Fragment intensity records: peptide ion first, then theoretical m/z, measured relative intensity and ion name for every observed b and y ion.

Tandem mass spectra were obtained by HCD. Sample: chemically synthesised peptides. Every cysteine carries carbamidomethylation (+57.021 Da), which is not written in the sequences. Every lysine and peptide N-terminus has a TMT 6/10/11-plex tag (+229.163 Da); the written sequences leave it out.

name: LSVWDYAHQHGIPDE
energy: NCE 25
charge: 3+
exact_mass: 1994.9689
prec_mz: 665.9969
            Peak m/z    RelativeIntensity                label
--------------------------------------------------------------
             148.060                 0.02                   y1
             263.087                 0.03                   y2
             360.140                 0.81                   y3
             529.355                 0.02                   b3
             583.765                 0.02                y10++
             601.314                 0.03                 b8++
             733.873                 0.07                b10++
             762.383                 0.25                b11++
             818.925                 1.00                b12++
             830.461                 0.07                   b5
             924.965                 0.02                b14++
             932.422                 0.02                   y8
            1064.561                 0.02                   b7
//

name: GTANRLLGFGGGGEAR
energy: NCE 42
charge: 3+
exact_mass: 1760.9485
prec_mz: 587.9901
            Peak m/z    RelativeIntensity                label
--------------------------------------------------------------
             175.119                 0.73                   y1
             246.156                 1.00                   y2
             287.192                 0.06                   b1
             365.214                 0.19                 b5++
             375.199                 0.02                   y3
             388.239                 0.20                   b2
             421.756                 0.03                 b6++
             432.220                 0.03                   y4
             459.276                 0.29                   b3
             478.298                 0.03                 b7++
             489.242                 0.05                   y5
             506.809                 0.12                 b8++
             546.263                 0.09                   y6
             573.319                 0.18                   b4
             580.343                 0.06                 b9++
             603.284                 0.34                   y7
             608.854                 0.07                b10++
             637.364                 0.08                b11++
             665.875                 0.11                b12++
             687.865                 0.02                y14++
             694.386                 0.23                b13++
             750.353                 0.13                   y8
             758.907                 0.19                b14++
             794.426                 0.07                b15++
             807.374                 0.44                   y9
             920.458                 0.22                  y10
            1033.542                 0.12                  y11
//

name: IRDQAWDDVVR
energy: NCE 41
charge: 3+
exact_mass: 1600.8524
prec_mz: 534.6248
            Peak m/z    RelativeIntensity                label
--------------------------------------------------------------
             175.119                 0.47                   y1
             250.181                 0.05                 b2++
             274.187                 0.06                   y2
             307.695                 0.23                 b3++
             343.254                 0.06                   b1
             371.724                 0.06                 b4++
             373.256                 0.33                   y3
             407.243                 0.04                 b5++
             488.283                 0.26                   y4
             500.282                 0.04                 b6++
             557.796                 0.25                 b7++
             603.310                 0.25                   y5
             614.382                 0.14                   b3
             615.309                 1.00                 b8++
             664.843                 0.05                 b9++
             742.441                 0.02                   b4
             789.389                 0.14                   y6
             813.478                 0.03                   b5
             860.426                 0.09                   y7
             988.485                 0.04                   y8
            1103.512                 0.04                   y9
            1114.584                 0.01                   b7
            1229.611                 0.08                   b8
//

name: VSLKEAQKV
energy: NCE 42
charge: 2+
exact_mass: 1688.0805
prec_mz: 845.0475
            Peak m/z    RelativeIntensity                label
--------------------------------------------------------------
             329.239                 1.00                   b1
             416.271                 0.59                   b2
             475.344                 0.54                   y2
             529.355                 0.55                   b3
             603.403                 0.55                   y3
             607.879                 0.23                 b7++
             674.440                 0.72                   y4
             680.932                 0.34                 y8++
             803.482                 0.25                   y5
             886.613                 0.66                   b4
            1015.655                 0.76                   b5
            1086.692                 0.37                   b6
            1160.740                 0.30                   y6
            1214.751                 0.38                   b7
            1360.856                 0.32                   y8
//

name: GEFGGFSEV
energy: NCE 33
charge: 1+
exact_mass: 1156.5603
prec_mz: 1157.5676
            Peak m/z    RelativeIntensity                label
--------------------------------------------------------------
             287.192                 0.19                   b1
             334.161                 0.01                   y3
             416.234                 1.00                   b2
             563.303                 0.50                   b3
             620.324                 0.44                   b4
             677.346                 0.62                   b5
             742.341                 0.02                   y7
             824.414                 0.53                   b6
             911.446                 0.35                   b7
            1040.489                 0.42                   b8
//

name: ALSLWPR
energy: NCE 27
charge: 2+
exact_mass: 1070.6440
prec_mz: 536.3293
            Peak m/z    RelativeIntensity                label
--------------------------------------------------------------
             175.119                 0.49                   y1
             272.172                 0.49                   y2
             301.207                 0.51                   b1
             414.291                 0.27                   b2
             458.251                 0.13                   y3
             501.323                 0.36                   b3
             571.335                 0.07                   y4
             614.407                 1.00                   b4
             658.367                 0.18                   y5
             771.451                 0.27                   y6
             800.487                 1.00                   b5
             897.540                 0.07                   b6
//

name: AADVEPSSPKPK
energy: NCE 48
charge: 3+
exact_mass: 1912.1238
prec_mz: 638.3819
            Peak m/z    RelativeIntensity                label
--------------------------------------------------------------
             301.207                 0.24                   b1
             372.244                 0.14                   b2
             376.276                 0.14                   y1
             464.323                 0.08                 y4++
             473.328                 0.77                   y2
             487.271                 1.00                   b3
             507.839                 0.03                 y5++
             551.355                 0.01                 y6++
             586.340                 0.23                   b4
             599.882                 0.05                 y7++
             715.382                 0.26                   b5
             812.435                 0.01                   b6
             830.586                 0.01                   y3
             899.467                 0.03                   b7
             927.639                 0.04                   y4
             986.499                 0.01                   b8
            1198.756                 0.02                   y7
//

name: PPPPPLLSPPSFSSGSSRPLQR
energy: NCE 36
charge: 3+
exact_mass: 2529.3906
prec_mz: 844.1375
            Peak m/z    RelativeIntensity                label
--------------------------------------------------------------
             175.119                 0.55                   y1
             327.223                 0.09                   b1
             424.276                 0.09                   b2
             513.314                 0.18                   y4
             751.889                 0.55                y14++
             795.405                 0.18                y15++
             828.518                 0.36                   b6
             851.947                 0.09                y16++
             941.602                 0.18                   b7
             957.016                 0.18                y18++
            1005.542                 0.45                y19++
            1009.549                 0.09                b18++
            1028.634                 0.45                   b8
            1054.068                 0.73                y20++
            1102.595                 1.00                y21++
            1178.647                 0.36                b21++
            1502.771                 0.09                  y14
//

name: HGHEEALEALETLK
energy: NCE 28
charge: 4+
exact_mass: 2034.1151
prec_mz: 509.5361
            Peak m/z    RelativeIntensity                label
--------------------------------------------------------------
             245.184                 0.05                 y2++
             281.158                 0.02                 b3++
             295.707                 0.03                 y3++
             345.680                 0.03                 b4++
             376.276                 0.60                   y1
             378.191                 0.01                b8+++
             401.870                 0.01                b9+++
             410.201                 0.06                 b5++
             445.720                 0.25                 b6++
             489.360                 0.24                   y2
             502.262                 0.18                 b7++
             516.261                 0.03               b12+++
             561.310                 0.02                   b3
             566.783                 0.59                 b8++
             590.407                 0.23                   y3
             602.301                 1.00                 b9++
             658.843                 0.09                b10++
             719.450                 0.06                   y4
             723.365                 0.09                b11++
             773.889                 0.02                b12++
             890.432                 0.01                   b6
//

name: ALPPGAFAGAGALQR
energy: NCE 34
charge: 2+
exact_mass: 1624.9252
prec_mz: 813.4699
            Peak m/z    RelativeIntensity                label
--------------------------------------------------------------
             175.119                 0.10                   y1
             301.207                 0.85                   b1
             414.291                 1.00                   b2
             487.299                 0.01                   y4
             511.344                 0.05                   b3
             544.320                 0.02                   y5
             558.301                 0.08                y12++
             606.828                 0.47                y13++
             615.357                 0.01                   y6
             672.379                 0.06                   y7
             736.456                 0.04                   b6
             743.416                 0.05                   y8
             883.524                 0.02                   b7
             890.484                 0.04                   y9
             954.561                 0.01                   b8
             961.521                 0.02                  y10
            1018.543                 0.05                  y11
            1115.596                 0.14                  y12
            1210.678                 0.01                  b12
            1212.648                 0.49                  y13
            1325.732                 0.05                  y14
//

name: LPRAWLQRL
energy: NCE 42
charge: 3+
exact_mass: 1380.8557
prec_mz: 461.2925
            Peak m/z    RelativeIntensity                label
--------------------------------------------------------------
             132.102                 0.05                   y1
             208.634                 0.01                 y3++
             288.203                 0.06                   y2
             298.708                 0.28                 b3++
             334.226                 0.08                 b4++
             343.254                 1.00                   b1
             416.262                 0.54                   y3
             427.266                 0.26                 b5++
             440.307                 0.03                   b2
             483.808                 0.18                 b6++
             520.312                 0.18                 y8++
             529.346                 0.33                   y4
             547.837                 0.20                 b7++
             715.425                 0.15                   y5
             786.462                 0.16                   y6
             853.525                 0.03                   b5
//

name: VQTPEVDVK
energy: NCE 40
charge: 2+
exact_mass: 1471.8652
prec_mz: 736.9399
            Peak m/z    RelativeIntensity                label
--------------------------------------------------------------
             329.239                 0.63                   b1
             376.276                 0.46                   y1
             457.297                 0.64                   b2
             475.344                 1.00                   y2
             558.345                 0.53                   b3
             590.371                 0.25                   y3
             689.440                 0.17                   y4
             784.440                 0.15                   b5
             818.482                 0.05                   y5
             883.509                 0.08                   b6
             915.535                 0.51                   y6
             998.536                 0.30                   b7
            1016.583                 0.12                   y7
            1097.604                 0.05                   b8
            1144.641                 0.08                   y8
//

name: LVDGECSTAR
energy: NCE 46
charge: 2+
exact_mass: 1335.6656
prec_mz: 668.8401
            Peak m/z    RelativeIntensity                label
--------------------------------------------------------------
             175.119                 1.00                   y1
             246.156                 0.19                   y2
             343.254                 0.70                   b1
             347.204                 0.10                   y3
             434.236                 0.10                   y4
             442.323                 0.32                   b2
             557.350                 0.64                   b3
             594.266                 0.28                   y5
             614.371                 0.44                   b4
             723.309                 0.02                   y6
             743.414                 0.47                   b5
             780.331                 0.85                   y7
             895.357                 0.09                   y8
             903.444                 0.09                   b6
             990.476                 0.03                   b7
             994.426                 0.09                   y9
            1091.524                 0.01                   b8
//

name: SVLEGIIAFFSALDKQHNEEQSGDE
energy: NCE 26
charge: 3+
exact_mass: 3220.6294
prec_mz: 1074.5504
            Peak m/z    RelativeIntensity                label
--------------------------------------------------------------
             407.141                 0.11                   y4
             416.271                 0.13                   b2
             535.199                 0.24                   y5
             658.397                 0.19                   b4
             664.242                 0.13                   y6
             715.419                 0.11                   b5
             765.355                 1.00                y11++
             793.285                 0.09                   y7
             822.869                 0.11                y12++
             828.503                 0.22                   b6
             879.411                 0.09                y13++
             907.328                 0.22                   y8
             914.929                 0.15                y14++
             941.587                 0.19                   b7
             958.445                 0.17                y15++
            1012.624                 0.19                   b8
            1044.386                 0.37                   y9
            1089.632                 0.54                b16++
            1141.032                 0.11                y18++
            1158.162                 0.61                b17++
            1159.692                 0.15                   b9
            1215.183                 0.13                b18++
            1279.705                 0.20                b19++
            1282.627                 0.11                y21++
            1344.226                 0.15                b20++
//